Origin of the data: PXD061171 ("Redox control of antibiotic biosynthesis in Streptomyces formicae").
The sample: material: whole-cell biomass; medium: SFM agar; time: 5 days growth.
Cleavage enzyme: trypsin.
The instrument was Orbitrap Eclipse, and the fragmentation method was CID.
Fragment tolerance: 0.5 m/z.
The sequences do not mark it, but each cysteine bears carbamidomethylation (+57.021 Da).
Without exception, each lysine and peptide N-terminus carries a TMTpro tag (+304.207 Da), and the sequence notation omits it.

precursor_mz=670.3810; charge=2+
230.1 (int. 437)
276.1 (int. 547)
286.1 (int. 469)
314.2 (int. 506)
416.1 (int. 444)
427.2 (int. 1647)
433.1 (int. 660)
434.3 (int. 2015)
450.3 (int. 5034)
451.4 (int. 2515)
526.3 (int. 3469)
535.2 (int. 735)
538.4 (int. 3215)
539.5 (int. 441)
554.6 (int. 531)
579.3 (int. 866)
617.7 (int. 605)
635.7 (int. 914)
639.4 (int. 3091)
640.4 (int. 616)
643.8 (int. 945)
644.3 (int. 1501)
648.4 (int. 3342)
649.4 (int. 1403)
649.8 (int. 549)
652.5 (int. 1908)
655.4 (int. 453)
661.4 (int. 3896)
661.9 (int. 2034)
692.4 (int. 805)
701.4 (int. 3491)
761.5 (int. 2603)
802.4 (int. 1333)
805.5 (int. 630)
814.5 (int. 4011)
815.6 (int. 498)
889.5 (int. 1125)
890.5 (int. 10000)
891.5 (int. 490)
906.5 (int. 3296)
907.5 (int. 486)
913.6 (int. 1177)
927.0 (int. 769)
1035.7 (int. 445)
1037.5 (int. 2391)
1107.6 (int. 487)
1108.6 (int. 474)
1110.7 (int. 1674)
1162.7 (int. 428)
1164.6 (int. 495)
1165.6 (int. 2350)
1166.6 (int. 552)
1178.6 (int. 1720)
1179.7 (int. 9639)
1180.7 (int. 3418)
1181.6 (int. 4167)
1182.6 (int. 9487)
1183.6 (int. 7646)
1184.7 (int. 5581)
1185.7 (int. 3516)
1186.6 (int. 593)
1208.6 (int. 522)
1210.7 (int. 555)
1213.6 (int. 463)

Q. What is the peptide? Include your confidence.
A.
1. ETLLEFQR [near certain, 99%]

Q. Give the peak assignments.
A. 286.1 y2-NH3 | 434.3 b1 | 450.3 y3 | 535.2 b2 | 579.3 y4 | 648.4 b3 | 649.4 b3 isotope | 661.4 parent-H2O++ | 692.4 y5 | 761.5 b4 | 805.5 y6 | 889.5 y7-NH3 | 890.5 b5 | 891.5 b5 isotope | 906.5 y7 | 907.5 y7 isotope | 1037.5 b6 | 1165.6 b7 | 1166.6 b7 isotope

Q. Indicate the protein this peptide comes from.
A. DNA topoisomerase (ATP-hydrolyzing) (KY5_5956, A0A291QHL7), residues 621 to 628.